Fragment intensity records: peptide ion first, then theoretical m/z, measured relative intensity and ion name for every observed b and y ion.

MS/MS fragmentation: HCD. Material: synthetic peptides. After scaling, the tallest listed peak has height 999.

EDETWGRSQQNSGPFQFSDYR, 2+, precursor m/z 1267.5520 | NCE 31
175.1190 <100> [y1]; 245.0768 <10> [b2]; 338.1823 <999> [y2]; 453.2092 <16> [y3]; 475.1671 <14> [b4]; 540.2413 <34> [y4]; 687.3097 <31> [y5]; 815.3682 <17> [y6]; 874.3690 <28> [b7]; 961.4010 <7> [b8];
962.4366 <10> [y7]; 1030.4720 <7> [y17++]; 1059.4894 <39> [y8]; 1080.9960 <17> [y18++]; 1089.4596 <15> [b9]; 1116.5109 <29> [y9]; 1203.0308 <8> [y20++]; 1203.5430 <130> [y10]; 1217.5182 <20> [b10]; 1317.5858 <14> [y11];
1331.5610 <12> [b11]; 1418.5931 <13> [b12]; 1445.6444 <12> [y12]; 1475.6146 <9> [b13]; 1573.7030 <9> [y13]; 1660.7350 <20> [y14]; 1719.7357 <9> [b15]

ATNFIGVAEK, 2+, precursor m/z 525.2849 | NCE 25
147.1128 <52> [y1]; 173.0921 <347> [b2]; 276.1554 <46> [y2]; 287.1350 <154> [b3]; 347.1925 <164> [y3]; 434.2034 <196> [b4]; 439.2425 <135> [y8++]; 446.2609 <46> [y4]; 489.7664 <144> [y9++]; 503.2824 <799> [y5];
547.2875 <42> [b5]; 616.3665 <719> [y6]; 703.3774 <12> [b7]; 763.4349 <487> [y7]; 877.4778 <999> [y8]; 978.5255 <36> [y9]

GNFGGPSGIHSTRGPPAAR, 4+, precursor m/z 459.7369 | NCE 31
172.0717 <298> [b2]; 175.1190 <142> [y1]; 319.1401 <42> [b3]; 350.5248 <104> [y10+++]; 407.2267 <90> [y12+++]; 413.2381 <58> [y8++]; 414.2459 <31> [y4]; 436.2373 <121> [y13+++]; 456.7541 <281> [y9++]; 468.5883 <776> [y14+++];
487.5954 <555> [y15+++]; 506.2358 <26> [b11++]; 506.6026 <493> [y16+++]; 511.2987 <43> [y5]; 525.2836 <622> [y10++]; 555.6254 <86> [y17+++]; 568.3202 <64> [y6]; 581.8256 <136> [y11++]; 610.3364 <666> [y12++]; 653.8524 <999> [y13++];
702.3787 <200> [y14++]; 730.8895 <122> [y15++]; 759.4002 <221> [y16++]

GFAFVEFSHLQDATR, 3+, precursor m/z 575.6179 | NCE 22
205.0972 <305> [b2]; 276.1343 <298> [b3]; 347.2037 <28> [y3]; 420.7198 <33> [y7++]; 423.2027 <71> [b4]; 462.2307 <18> [y4]; 464.2358 <46> [y8++]; 522.2711 <55> [b5]; 537.7700 <127> [y9++]; 590.2892 <22> [y5];
602.2913 <481> [y10++]; 632.3115 <5> [b11++]; 651.3137 <11> [b6]; 651.8255 <832> [y11++]; 703.3734 <19> [y6]; 725.3597 <818> [y12++]; 760.8782 <999> [y13++]; 840.4323 <14> [y7]; 927.4643 <14> [y8]; 1074.5327 <11> [y9];
1203.5753 <5> [y10]

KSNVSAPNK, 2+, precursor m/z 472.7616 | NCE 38
147.1128 <999> [y1]; 216.1343 <153> [b2]; 261.1557 <180> [y2]; 358.2085 <906> [y3]; 429.2456 <167> [y4]; 516.2776 <231> [y5]; 587.3148 <245> [b6]; 816.4210 <247> [y8]